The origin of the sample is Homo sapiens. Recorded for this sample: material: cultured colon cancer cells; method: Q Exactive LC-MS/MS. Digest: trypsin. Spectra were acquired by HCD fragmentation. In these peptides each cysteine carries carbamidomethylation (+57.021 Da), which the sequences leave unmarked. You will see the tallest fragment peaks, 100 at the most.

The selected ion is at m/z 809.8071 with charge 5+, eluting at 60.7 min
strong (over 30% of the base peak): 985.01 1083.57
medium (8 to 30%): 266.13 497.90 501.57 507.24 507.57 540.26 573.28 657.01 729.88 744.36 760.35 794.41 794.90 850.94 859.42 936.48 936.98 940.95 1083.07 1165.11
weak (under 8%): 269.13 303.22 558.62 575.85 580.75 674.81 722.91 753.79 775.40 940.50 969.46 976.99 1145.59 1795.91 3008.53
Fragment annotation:
ion	m/z
y2 +KR	303.22
y11^2+	729.88
y12^2+ +E	794.41
y13^2+ +L	850.94
y15^2+ +GN	936.48
y16^2+ +P	985.01
y16^3+	657.01
y18^2+ +PV	1083.07
b2 +HQ	266.13
b14^2+	760.35
b14^3+	507.24
b15^3+ +V	540.26
b16^2+ +V	859.42
b16^3+	573.28
b17^2+ +Y	940.95
b21^3+	744.36
int PGN	269.13
b14^3+ iso1	507.57
y15^2+ iso1	936.98
y18^2+ iso1	1083.57
Suggested sequence: HQGTVTEDKNNASHVVYPVPGNLEEEEWVRPVMKR (probable, 90%)
Mods: none | Theoretical neutral mass: 4043.9912 Da | Error: +2.0 ppm | Cleavages seen: 12 of 34 | Organism: Homo sapiens